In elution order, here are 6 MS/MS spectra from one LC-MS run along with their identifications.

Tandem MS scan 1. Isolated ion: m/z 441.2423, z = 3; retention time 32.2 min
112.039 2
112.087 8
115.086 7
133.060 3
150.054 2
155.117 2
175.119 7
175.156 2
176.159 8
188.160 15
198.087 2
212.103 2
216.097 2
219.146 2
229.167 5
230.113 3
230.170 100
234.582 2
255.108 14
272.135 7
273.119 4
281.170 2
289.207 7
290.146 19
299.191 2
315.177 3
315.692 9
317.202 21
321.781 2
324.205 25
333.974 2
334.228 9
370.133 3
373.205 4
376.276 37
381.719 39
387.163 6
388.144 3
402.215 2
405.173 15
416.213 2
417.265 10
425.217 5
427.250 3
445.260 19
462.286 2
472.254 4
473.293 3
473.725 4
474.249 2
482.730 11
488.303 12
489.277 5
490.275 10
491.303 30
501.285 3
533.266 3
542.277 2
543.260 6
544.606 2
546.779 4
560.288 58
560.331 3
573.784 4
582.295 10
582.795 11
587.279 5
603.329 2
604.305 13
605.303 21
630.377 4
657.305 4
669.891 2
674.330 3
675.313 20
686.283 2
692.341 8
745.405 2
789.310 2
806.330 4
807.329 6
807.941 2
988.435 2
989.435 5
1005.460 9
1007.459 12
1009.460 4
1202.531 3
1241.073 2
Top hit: [+229.1629]-SQDDRDK[+229.1629] [secure]
Peak annotations:
112.087 → imm(R-NH3)
230.170 → tag ion
272.135 → int DR
289.207 → a1
315.692 → y3-NH3++
317.202 → b1
324.205 → y3++
373.205 → y4-NH3++
376.276 → y1
381.719 → y4++
387.163 → int DDR
416.213 → b5++
417.265 → a2
427.250 → b2-H2O
445.260 → b2
473.293 → y2-H2O
473.725 → b6++
491.303 → y2
542.277 → b3-H2O
543.260 → b3-NH3
560.288 → b3
630.377 → y3-NH3
657.305 → b4-H2O
675.313 → b4
745.405 → y4-NH3

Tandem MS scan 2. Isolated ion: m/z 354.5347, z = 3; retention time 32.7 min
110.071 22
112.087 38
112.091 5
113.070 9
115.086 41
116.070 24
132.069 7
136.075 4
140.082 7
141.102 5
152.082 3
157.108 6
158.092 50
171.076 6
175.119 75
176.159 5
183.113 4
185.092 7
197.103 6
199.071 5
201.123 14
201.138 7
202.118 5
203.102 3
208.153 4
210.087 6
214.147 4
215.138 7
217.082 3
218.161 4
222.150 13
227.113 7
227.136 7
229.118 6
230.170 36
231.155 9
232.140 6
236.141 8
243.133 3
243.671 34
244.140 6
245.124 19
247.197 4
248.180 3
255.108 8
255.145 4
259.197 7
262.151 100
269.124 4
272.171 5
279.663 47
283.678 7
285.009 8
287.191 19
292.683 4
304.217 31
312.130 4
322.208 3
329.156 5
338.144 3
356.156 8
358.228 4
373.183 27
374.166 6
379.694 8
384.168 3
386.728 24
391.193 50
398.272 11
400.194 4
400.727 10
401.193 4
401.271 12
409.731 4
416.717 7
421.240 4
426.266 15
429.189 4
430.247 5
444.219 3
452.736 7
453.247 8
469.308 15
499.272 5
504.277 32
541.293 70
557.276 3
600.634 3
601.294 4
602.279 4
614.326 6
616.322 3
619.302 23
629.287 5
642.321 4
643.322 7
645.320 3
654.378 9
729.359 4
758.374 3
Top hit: [+229.1629]-GRDLESR [secure]
Peak annotations:
112.087 → imm(R-NH3)
157.108 → y1-H2O
158.092 → y1-NH3
175.119 → y1
199.071 → int ES-H2O
201.123 → int DL-CO
215.138 → int LE-CO
217.082 → int ES
222.150 → b2++
229.118 → int DL
230.170 → tag ion
243.133 → int LE
244.140 → y2-H2O
245.124 → y2-NH3
259.197 → a1
262.151 → y2
279.663 → b3++
287.191 → b1
373.183 → y3-H2O
374.166 → y3-NH3
379.694 → y6-NH3++
391.193 → y3
400.727 → b5++
426.266 → b2-NH3
504.277 → y4
541.293 → b3-NH3
601.294 → y5-H2O
602.279 → y5-NH3
619.302 → y5
654.378 → b4-NH3
758.374 → y6-NH3

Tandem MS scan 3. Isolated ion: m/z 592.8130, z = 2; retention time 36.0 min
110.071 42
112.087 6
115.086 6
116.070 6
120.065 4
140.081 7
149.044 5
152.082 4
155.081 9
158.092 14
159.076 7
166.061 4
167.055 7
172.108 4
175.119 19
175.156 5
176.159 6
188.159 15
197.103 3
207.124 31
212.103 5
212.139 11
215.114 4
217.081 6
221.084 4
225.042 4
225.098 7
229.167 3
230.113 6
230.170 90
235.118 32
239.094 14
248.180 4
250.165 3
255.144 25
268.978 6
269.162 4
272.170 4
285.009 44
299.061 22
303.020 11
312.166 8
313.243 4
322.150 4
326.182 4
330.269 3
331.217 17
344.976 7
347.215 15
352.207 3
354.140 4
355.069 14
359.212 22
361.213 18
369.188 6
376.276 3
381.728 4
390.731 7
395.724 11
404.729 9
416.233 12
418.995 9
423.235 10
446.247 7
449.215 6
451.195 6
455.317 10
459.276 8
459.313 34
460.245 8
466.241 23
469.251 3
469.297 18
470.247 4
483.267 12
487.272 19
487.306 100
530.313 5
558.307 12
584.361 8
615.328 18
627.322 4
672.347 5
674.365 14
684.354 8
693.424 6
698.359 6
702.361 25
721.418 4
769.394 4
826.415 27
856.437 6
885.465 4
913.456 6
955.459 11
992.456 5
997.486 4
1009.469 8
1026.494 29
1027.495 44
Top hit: [+229.1629]-EGAAGSPGGPR [secure]
Peak annotations:
112.087 → imm(R-NH3)
158.092 → y1-NH3
175.119 → y1
212.103 → int PGG
230.170 → tag ion
255.144 → y2-NH3
272.170 → y2
312.166 → y3-NH3
331.217 → a1
359.212 → b1
369.188 → y4-NH3
416.233 → b2
459.276 → a3
466.241 → y5-NH3
483.267 → y5
487.272 → b3
530.313 → a4
558.307 → b4
615.328 → b5
627.322 → y7
674.365 → a6
684.354 → b6-H2O
698.359 → y8
702.361 → b6
769.394 → y9
826.415 → y10
856.437 → b8
885.465 → a9
913.456 → b9

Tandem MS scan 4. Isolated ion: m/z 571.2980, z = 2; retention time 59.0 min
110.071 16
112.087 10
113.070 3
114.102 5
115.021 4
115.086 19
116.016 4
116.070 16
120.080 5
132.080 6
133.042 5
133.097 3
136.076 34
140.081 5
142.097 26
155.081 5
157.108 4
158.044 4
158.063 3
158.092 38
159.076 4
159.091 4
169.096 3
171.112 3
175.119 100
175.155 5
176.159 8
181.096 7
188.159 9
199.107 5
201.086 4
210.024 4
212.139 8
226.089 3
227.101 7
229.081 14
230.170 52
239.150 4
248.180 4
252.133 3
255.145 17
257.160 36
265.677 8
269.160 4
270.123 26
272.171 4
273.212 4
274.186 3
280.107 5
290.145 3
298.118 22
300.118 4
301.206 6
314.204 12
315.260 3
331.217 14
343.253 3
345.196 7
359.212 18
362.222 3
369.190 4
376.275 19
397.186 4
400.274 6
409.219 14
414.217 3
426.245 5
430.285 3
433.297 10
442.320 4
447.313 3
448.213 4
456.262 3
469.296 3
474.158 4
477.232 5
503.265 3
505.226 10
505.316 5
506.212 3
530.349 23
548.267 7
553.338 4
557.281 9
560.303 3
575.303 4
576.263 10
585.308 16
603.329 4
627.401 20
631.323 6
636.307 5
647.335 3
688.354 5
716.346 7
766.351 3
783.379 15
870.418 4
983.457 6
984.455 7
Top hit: [+229.1629]-EPEMPGPR [secure]
Peak annotations:
112.087 → imm(R-NH3)
157.108 → y1-H2O
158.092 → y1-NH3
175.119 → y1
230.170 → tag ion
252.133 → int PGP
255.145 → y2-NH3
272.171 → y2
331.217 → a1
359.212 → b1
409.219 → y4-NH3
426.245 → y4
456.262 → b2
557.281 → y5
585.308 → b3
688.354 → a4
716.346 → b4
766.351 → y7-NH3
783.379 → y7
870.418 → b6

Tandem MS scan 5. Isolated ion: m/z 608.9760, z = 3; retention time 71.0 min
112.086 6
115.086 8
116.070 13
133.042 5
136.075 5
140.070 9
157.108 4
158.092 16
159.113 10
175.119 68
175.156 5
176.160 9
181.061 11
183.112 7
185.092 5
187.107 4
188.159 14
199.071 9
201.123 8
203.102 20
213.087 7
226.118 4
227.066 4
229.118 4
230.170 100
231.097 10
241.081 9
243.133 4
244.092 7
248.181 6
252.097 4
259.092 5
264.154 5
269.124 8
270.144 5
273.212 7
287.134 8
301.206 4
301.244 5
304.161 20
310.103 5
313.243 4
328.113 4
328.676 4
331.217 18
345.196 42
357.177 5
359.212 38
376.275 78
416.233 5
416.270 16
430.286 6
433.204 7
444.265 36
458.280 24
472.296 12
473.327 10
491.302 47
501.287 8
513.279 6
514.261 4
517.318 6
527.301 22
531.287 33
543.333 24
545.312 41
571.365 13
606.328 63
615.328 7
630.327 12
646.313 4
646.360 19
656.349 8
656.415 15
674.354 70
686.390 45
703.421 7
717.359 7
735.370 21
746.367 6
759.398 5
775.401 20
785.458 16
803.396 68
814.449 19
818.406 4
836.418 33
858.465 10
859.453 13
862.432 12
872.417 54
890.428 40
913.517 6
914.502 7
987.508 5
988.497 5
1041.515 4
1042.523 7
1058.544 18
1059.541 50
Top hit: [+229.1629]-DVTEESVTEDDK[+229.1629] [secure]
Peak annotations:
230.170 → tag ion
345.196 → b1
376.275 → y1
416.270 → a2
444.265 → b2
491.302 → y2
517.318 → a3
527.301 → b3-H2O
545.312 → b3
606.328 → y3
646.360 → a4
656.349 → b4-H2O
674.354 → b4
717.359 → y4-H2O
735.370 → y4
775.401 → a5
803.396 → b5
818.406 → y5-H2O
836.418 → y5
862.432 → a6
872.417 → b6-H2O
890.428 → b6
Another precursor seems to contribute: [+229.1629]-EVLDQVER (2+, m/z 608.84): y1 175.119, y2 304.161, b2 458.280, y4 531.287, b3 571.365, y5 646.313, b4 686.390, y6 759.398, b5 814.449, y7 858.465, b6 913.517

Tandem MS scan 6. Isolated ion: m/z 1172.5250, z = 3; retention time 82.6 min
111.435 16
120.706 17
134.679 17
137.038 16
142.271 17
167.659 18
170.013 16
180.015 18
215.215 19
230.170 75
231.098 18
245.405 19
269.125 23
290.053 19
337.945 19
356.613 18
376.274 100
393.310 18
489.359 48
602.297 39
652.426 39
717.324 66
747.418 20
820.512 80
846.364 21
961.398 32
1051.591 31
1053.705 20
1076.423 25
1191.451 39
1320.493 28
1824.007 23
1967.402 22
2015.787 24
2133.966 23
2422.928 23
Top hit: [+229.1629]-GEADDEDDDEDGQDNQGTVTEGSSPAYLK[+229.1629] [probable]
Peak annotations:
230.170 → tag ion
231.098 → int TE
376.274 → y1
489.359 → y2
602.297 → b4
652.426 → y3
717.324 → b5
820.512 → y5
846.364 → b6
961.398 → b7
1051.591 → y8
1076.423 → b8
1191.451 → b9
1320.493 → b10

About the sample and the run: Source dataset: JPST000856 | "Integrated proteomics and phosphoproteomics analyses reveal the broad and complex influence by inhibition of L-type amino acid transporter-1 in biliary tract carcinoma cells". Material from Homo sapiens was analysed. Conditions of this sample: strain: KKU-213; material: biliary tract cancer cells; extract: whole proteome. The protease here was trypsin. Instrument for these spectra: Q Exactive.